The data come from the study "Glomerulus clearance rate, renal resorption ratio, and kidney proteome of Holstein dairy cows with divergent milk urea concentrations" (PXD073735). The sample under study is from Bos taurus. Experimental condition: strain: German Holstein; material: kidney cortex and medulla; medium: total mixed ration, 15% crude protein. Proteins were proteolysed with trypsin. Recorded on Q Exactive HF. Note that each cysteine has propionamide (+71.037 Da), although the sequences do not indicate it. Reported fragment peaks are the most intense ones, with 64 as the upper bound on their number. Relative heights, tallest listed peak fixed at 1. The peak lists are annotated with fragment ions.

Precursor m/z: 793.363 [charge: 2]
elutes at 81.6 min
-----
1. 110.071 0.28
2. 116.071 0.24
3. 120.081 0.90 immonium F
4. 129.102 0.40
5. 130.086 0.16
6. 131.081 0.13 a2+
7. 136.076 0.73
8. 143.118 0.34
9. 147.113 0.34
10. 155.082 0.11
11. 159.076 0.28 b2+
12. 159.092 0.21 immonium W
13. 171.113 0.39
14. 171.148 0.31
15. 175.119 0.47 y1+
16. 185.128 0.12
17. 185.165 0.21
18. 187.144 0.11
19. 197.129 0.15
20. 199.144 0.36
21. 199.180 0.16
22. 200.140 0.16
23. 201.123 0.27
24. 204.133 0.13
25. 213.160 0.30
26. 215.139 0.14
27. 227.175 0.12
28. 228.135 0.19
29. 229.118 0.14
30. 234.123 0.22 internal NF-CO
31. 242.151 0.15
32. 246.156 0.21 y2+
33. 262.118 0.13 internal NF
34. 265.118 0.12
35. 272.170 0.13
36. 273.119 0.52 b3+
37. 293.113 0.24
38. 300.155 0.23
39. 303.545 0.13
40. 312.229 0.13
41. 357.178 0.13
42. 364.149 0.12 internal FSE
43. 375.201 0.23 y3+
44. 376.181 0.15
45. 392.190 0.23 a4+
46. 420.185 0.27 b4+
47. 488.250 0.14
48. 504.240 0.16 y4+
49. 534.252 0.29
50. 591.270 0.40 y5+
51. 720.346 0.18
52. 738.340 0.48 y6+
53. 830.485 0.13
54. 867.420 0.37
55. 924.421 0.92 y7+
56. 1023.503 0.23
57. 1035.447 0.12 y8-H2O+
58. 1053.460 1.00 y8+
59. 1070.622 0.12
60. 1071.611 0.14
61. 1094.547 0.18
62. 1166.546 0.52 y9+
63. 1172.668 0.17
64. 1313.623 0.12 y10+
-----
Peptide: SANFLEWFSEEAR (high)
Chemical formula: C72H100N18O23
Calculated monoisotopic mass: 1584.7209 Da
Explained intensity: 45%
Bond coverage: 11 of 12
Protein: Succinate-semialdehyde dehydrogenase (ALDH5A1, A0AAA9TXM1)
Residues: 151-163
Residues the ladder does not order: S1-A2